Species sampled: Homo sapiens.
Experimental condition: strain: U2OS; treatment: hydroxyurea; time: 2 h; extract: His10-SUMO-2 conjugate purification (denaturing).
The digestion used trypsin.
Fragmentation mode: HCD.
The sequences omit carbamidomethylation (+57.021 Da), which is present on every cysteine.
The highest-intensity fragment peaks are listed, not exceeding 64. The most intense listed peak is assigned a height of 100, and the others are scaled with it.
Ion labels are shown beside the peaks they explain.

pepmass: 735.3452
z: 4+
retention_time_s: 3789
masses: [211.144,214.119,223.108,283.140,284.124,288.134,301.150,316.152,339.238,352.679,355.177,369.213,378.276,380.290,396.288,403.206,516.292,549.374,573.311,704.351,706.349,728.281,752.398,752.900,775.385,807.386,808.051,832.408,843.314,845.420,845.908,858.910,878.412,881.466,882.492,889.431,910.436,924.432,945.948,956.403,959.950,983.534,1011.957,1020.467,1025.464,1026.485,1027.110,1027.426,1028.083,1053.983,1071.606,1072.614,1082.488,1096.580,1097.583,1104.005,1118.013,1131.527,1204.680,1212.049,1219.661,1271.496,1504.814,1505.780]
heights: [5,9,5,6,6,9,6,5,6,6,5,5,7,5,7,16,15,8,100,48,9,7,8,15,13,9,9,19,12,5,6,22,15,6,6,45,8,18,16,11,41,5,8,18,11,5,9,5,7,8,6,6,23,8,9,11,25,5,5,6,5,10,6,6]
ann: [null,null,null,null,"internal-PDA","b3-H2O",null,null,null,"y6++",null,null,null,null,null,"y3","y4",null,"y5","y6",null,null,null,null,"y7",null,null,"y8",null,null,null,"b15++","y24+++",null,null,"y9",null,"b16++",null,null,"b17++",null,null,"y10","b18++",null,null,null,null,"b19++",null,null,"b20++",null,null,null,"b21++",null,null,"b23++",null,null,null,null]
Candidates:
  GTFPDAREQEIRMGQMAMGGAMGINNR (90%)
Monoisotopic mass: 2937.3466 Da
Error: +1.7 ppm
Intensity explained: 59%
Order taken from the database: G1-F3, P4-Q15, N25-R27